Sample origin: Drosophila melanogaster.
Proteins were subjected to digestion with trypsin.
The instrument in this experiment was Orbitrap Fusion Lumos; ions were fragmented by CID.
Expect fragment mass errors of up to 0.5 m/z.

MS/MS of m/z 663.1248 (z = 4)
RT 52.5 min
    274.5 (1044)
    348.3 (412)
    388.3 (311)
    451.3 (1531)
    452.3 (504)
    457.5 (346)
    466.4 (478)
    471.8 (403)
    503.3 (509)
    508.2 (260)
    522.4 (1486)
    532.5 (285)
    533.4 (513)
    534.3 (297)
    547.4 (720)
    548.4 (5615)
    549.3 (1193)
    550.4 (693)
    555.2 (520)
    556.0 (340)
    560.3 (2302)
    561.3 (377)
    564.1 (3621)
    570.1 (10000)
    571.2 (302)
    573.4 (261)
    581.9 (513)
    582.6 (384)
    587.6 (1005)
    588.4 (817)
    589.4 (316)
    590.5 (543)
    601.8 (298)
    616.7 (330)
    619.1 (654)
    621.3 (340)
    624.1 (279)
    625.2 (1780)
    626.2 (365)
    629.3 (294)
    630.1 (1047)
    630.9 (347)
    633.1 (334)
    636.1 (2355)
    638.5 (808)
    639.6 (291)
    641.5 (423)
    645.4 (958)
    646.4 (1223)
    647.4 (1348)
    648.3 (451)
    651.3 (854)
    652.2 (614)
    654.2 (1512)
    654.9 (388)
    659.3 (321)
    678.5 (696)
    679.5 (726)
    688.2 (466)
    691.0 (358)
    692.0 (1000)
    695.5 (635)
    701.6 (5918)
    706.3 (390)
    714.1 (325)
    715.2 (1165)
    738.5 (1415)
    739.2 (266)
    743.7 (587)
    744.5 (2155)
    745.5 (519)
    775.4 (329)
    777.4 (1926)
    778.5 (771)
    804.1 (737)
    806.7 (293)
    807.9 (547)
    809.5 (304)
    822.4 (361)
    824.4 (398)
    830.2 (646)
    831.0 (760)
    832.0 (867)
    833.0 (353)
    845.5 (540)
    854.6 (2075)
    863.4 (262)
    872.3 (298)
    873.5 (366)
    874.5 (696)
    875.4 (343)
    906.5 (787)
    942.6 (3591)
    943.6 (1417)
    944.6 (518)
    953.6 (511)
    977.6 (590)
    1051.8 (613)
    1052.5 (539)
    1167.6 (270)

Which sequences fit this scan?
(+304.21)-LDEDEHMTK(+304.21)PTPVPK(+304.21) [near certain, 99%]

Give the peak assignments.
451.3: y1+
452.3: y1+ isotope
522.4: b6++
533.4: b2+
548.4: y2+
549.3: y2+ isotope
570.1: b9+++
587.6: b7++
625.2: y11+++
636.1: b11+++
638.5: b8++
645.4: b3-NH3+
647.4: y3+
648.3: y3+ isotope
701.6: b13+++
738.5: y8++
744.5: y4+
745.5: y4+ isotope
777.4: b4+
778.5: b4+ isotope
804.1: y9++
854.6: b9++
906.5: b5+
942.6: y6+
943.6: y6+ isotope

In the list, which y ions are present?
y1, y2, y3, y4, y6, y8, y9 and y11.

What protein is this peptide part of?
Putative rRNA methyltransferase (dSpb1, Q9VXK5), residues 671 to 685.

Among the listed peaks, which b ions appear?
b2, b4, b5, b6, b7, b8, b9, b11 and b13.

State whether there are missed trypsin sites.
No missed sites.